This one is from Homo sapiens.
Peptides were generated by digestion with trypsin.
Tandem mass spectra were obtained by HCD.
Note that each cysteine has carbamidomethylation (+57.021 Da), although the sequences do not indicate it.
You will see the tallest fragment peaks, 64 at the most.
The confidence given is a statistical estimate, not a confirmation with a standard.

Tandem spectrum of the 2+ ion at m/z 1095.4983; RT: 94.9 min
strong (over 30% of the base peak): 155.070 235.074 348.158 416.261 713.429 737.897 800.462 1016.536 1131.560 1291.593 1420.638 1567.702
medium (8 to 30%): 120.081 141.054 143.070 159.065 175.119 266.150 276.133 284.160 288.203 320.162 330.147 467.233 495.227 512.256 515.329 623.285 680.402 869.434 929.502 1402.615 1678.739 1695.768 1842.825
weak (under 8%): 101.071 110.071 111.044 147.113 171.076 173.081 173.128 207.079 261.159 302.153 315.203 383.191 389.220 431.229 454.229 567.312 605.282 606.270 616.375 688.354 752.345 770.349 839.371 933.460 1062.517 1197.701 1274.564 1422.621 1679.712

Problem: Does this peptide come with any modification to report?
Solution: Affirmative: oxidation on M1.

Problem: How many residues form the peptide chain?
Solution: 18 amino acid residues.

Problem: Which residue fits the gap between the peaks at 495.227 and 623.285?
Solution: For a gap of 128.058, the match is glutamine (Q), with residue mass 128.059.

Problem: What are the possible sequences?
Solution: M(+15.99)SLFQFECDSESPTVQLR
Estimated probability: 0.99

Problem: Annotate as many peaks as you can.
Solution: 101.07 -> immonium Q, 120.08 -> immonium F, 171.08 -> b2-CH4SO, 175.12 -> y1, 207.08 -> a2, 235.07 -> b2, 261.16 -> int. LF, 276.13 -> int. FQ, 284.16 -> b3-CH4SO, 288.20 -> y2, 320.16 -> a3, 330.15 -> b3-H2O, 348.16 -> b3, 389.22 -> int. LFQ, 416.26 -> y3, 431.23 -> b4-CH4SO, 467.23 -> a4, 495.23 -> b4, 515.33 -> y4, 616.38 -> y5, 623.29 -> b5, 713.43 -> y6, 752.35 -> b6-H2O, 770.35 -> b6, 800.46 -> y7, 839.37 -> y14-H2O^2+, 929.50 -> y8, 1016.54 -> y9, 1131.56 -> y10, 1274.56 -> y11-NH3, 1291.59 -> y11, 1402.62 -> y12-H2O, 1420.64 -> y12, 1567.70 -> y13, 1678.74 -> y14-NH3, 1695.77 -> y14, 1842.83 -> y15